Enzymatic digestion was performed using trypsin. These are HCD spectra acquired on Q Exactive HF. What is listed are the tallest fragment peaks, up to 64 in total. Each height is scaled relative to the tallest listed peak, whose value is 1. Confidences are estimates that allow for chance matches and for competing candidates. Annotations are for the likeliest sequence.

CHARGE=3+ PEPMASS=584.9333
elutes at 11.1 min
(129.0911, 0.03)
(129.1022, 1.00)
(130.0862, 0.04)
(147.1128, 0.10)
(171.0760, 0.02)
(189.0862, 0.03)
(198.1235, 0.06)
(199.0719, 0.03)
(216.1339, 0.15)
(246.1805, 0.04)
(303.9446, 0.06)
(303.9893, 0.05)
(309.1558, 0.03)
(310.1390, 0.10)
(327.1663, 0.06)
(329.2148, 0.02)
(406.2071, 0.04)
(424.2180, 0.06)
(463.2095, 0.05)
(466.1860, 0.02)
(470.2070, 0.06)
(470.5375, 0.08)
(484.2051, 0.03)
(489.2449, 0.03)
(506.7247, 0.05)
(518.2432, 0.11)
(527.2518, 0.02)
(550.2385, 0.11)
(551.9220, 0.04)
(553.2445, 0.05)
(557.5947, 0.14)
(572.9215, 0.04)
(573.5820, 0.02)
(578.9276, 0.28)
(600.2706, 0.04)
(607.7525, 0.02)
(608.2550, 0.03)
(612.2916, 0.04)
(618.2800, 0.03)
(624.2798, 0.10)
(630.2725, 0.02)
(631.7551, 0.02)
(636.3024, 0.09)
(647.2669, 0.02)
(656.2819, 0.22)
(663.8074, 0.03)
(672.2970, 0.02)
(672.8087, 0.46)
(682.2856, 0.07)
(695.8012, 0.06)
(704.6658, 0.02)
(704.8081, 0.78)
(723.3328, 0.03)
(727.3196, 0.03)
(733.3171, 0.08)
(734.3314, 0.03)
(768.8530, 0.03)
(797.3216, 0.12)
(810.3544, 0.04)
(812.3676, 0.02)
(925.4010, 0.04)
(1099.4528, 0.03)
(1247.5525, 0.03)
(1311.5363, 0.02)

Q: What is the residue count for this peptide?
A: 15 residues.

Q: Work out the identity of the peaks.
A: y1-H2O 129.1022, y1-NH3 130.0862, y1 147.1128, a2 189.0862, int. SK-H2O 198.1235, b2-H2O 199.0719, int. SK 216.1339, y2 246.1805, int. PPD 310.1390, b3-H2O 327.1663, y3-CH4SO 329.2148, b4-H2O 424.2180, y7++ 463.2095, y12+++ 470.2070, y12+++ M+1 470.5375, int. PPDSS 484.2051, y4-CH4SO 489.2449, y8++ 506.7247, y9-CH4SO++ 518.2432, b10-H2O++ 527.2518, y9++ 550.2385, y4 553.2445, precursor-H2O+++ 578.9276, y10++ 607.7525, y10++ M+1 608.2550, y11-CH4SO++ 624.2798, int. PDSSKD 630.2725, b6-H2O 636.3024, y11-H2O++ 647.2669, y11++ 656.2819, y12-CH4SO++ 672.8087, y5 682.2856, y12-H2O++ 695.8012, y12++ 704.8081, b7-H2O 723.3328, y6-CH4SO 733.3171, y13++ 768.8530, y6 797.3216, b8-H2O 810.3544, y14++ 812.3676, y7 925.4010, y11-CH4SO 1247.5525, y11 1311.5363

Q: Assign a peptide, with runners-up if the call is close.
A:
  ESKPPDSSKDEC[Carbamidomethyl]M[Oxidation]VK, confident